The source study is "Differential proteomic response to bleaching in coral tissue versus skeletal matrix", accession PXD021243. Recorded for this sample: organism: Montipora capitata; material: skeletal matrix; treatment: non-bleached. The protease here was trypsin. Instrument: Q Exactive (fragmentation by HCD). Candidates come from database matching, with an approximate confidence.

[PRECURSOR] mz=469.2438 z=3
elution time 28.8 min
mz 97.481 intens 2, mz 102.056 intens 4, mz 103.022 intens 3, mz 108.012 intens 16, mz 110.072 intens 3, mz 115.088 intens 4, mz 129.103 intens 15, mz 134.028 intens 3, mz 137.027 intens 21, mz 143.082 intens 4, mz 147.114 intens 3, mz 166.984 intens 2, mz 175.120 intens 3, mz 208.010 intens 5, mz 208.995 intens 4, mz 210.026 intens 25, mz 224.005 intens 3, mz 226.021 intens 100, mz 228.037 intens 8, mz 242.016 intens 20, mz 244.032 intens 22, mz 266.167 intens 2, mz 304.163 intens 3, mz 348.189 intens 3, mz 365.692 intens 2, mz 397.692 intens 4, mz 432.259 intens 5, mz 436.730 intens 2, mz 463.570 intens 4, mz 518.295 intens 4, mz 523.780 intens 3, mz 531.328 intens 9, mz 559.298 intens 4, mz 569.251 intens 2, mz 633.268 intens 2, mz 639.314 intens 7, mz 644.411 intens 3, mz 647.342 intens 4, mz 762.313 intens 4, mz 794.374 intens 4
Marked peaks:
175.120 → y1
304.163 → y2
432.259 → y3
531.328 → y4
266.167 → y4++
644.411 → y5
523.780 → y9++
559.298 → y10++
639.314 → y11++
633.268 → b6
762.313 → b7
463.570 → parent-NH3+++
102.056 → imm(E)
Top candidate: KC[+57.0215]AGSEEIVKER - 90%
Modifications: carbamidomethylation on C2 | Calculated monoisotopic mass: 1404.7031 Da | Precursor error: +4.6 ppm | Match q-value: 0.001 | Neutral mass: 1404.710 Da